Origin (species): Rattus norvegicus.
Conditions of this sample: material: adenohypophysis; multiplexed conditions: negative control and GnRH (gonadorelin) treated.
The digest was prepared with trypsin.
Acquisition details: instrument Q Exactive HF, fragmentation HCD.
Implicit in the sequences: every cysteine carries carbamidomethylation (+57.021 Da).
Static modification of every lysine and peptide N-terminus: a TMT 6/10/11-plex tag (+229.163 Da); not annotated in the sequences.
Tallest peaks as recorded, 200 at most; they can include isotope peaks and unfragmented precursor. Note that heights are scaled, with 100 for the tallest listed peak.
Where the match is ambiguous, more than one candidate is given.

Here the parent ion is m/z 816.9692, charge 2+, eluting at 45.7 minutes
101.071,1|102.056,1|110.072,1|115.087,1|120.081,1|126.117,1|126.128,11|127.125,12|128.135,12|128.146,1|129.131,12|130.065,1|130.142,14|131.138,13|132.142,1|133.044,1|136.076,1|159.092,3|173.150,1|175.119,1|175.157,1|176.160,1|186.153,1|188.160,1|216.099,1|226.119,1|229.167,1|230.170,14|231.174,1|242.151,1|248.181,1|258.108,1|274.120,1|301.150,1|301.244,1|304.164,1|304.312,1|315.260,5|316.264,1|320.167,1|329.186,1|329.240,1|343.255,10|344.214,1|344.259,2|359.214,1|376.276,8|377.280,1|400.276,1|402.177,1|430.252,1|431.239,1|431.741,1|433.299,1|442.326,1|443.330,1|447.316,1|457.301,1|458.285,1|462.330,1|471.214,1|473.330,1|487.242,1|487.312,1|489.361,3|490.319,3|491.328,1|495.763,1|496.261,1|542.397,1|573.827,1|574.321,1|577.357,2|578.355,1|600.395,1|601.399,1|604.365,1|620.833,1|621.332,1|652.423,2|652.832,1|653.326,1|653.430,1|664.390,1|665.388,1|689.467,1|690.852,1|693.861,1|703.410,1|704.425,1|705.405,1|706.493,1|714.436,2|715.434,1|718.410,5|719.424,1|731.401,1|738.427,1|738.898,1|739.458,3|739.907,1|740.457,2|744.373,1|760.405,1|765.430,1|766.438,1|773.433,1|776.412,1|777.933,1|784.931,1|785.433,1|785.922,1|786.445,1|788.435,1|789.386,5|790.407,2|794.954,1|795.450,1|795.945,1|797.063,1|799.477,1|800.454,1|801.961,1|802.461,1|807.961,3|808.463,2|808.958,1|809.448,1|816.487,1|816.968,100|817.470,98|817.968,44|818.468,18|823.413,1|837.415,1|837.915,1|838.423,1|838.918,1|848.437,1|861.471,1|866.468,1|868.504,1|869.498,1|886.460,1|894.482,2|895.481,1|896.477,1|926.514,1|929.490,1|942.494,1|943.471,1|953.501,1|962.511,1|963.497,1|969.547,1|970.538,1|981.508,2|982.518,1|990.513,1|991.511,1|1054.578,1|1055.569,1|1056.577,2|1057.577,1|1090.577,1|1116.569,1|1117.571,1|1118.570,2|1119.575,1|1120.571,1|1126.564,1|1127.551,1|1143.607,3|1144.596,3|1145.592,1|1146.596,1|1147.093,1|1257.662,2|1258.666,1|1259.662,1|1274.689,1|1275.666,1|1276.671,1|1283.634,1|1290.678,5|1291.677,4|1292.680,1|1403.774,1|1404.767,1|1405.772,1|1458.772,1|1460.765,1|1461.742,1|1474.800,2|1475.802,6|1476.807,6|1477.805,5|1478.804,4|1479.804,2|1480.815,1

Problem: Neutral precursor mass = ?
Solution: The expression (m/z − 1.00728) × 2 evaluates to 1631.924 Da.

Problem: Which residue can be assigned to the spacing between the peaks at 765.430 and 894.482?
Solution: That is a gap of 129.052, so it matches glutamate (E) (residue mass 129.043).

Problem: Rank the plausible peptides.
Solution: IFSSTESYLK (very high)

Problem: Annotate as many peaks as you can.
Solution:
ion	m/z
Imm-E	102.06
Imm-F	120.08
reporter	126.12
reporter	126.13
reporter	127.13
reporter	128.14
reporter	129.13
reporter	130.14
reporter	131.14
reporter iso1	132.14
Imm-Y	136.08
cleaved tag	230.17
cleaved tag iso1	231.17
a1	315.26
a1 iso1	316.26
b1	343.26
b1 iso1	344.26
y1	376.28
y1 iso1	377.28
a2	462.33
y2	489.36
b2	490.32
b2 iso1	491.33
b3	577.36
b3 iso1	578.36
y3	652.42
y3 iso1	653.43
b4	664.39
b4 iso1	665.39
y4	739.46
y4 iso1	740.46
b5	765.43
b5 iso1	766.44
precursor-H2O 2+	807.96
precursor-H2O 2+ iso1	808.46
precursor-H2O 2+ iso2	808.96
precursor 2+	816.97
precursor 2+ iso1	817.47
precursor 2+ iso2	817.97
precursor 2+ iso3	818.47
y5	868.50
b6	894.48
b6 iso1	895.48
b6 iso2	896.48
b7-H2O	963.50
y6	969.55
b7	981.51
b7 iso1	982.52
y7	1056.58
y7 iso1	1057.58
b8-H2O	1126.56
y8	1143.61
b9	1257.66
b9 iso1	1258.67
b9 iso2	1259.66
y9	1290.68
y9 iso1	1291.68
y9 iso2	1292.68

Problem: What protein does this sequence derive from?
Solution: Nuclear cap-binding protein subunit 1 (Ncbp1, Q56A27), residues 195 to 204.

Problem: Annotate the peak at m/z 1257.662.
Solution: The signal at m/z 1257.662 is annotated b9: the first 9 residues (IFSSTESYL), charge 1+.